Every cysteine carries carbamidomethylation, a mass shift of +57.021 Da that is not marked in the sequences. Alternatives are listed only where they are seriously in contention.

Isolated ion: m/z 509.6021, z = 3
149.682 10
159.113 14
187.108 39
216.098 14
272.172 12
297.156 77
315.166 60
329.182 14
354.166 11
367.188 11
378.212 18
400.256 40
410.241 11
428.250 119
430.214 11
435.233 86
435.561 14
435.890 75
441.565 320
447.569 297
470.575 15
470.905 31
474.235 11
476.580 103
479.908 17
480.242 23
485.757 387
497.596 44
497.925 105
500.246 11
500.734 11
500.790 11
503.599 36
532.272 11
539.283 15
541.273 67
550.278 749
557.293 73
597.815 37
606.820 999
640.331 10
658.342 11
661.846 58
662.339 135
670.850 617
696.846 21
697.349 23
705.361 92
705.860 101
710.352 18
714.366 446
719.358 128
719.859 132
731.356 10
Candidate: VSQLETNSGGPGKPR - 99%
PTMs: none | Elemental formula: C63H107N21O23 | Error: -0.3 ppm | Explained intensity: 82% | Cleavages seen: 8 of 14 | Neutral mass: 1525.784 Da
Fragment matches: 606.82 (y12++); 550.28 (y11++); 670.85 (y13++); 714.37 (y14++); 485.76 (y10++); 447.57 (y13+++); 662.34 (y13-NH3++); 428.25 (b4+); 476.58 (y14+++); 705.86 (y14-H2O++ isotope); 705.36 (y14-H2O++); 435.23 (y9++); 297.16 (b3-H2O+); 557.29 (b5+); 541.27 (y11-H2O++); 315.17 (b3+); 661.85 (y13-H2O++); 400.26 (a4+); 187.11 (b2+); 597.82 (y12-H2O++); 503.60 (p-H2O+++); 378.21 (y8++); 539.28 (b5-H2O+); 216.10 (SQ internal); 159.11 (a2+); 329.18 (SQL internal); 272.17 (y2+); 410.24 (b4-H2O+); 658.34 (b6+); 640.33 (b6-H2O+)

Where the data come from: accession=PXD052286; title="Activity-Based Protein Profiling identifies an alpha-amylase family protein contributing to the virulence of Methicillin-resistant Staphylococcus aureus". The material is from Staphylococcus aureus. Activity-based protein profiling was used to find active retaining glycosidases in methicillin-resistant Staphylococcus aureus as possible drug targets. Live USA300 JE2 cells were labelled with a cocktail of three biotinylated glycosidase probes or with DMSO vehicle, in three biological replicates, and the probe-bound proteins were enriched on streptavidin and identified by LC-MS/MS. Candidate enzymes were then tested by CRISPRi silencing for growth, biofilm formation and virulence. Sample details: strain: USA300 JE2; material: cells; medium: tryptic soy agar with 100 mM MgCl2; time: 24 h growth; extract: streptavidin enrichment of probe-labelled proteins. Protein digestion was performed with trypsin. Fragmentation was carried out by CID, with LTQ Orbitrap as the instrument.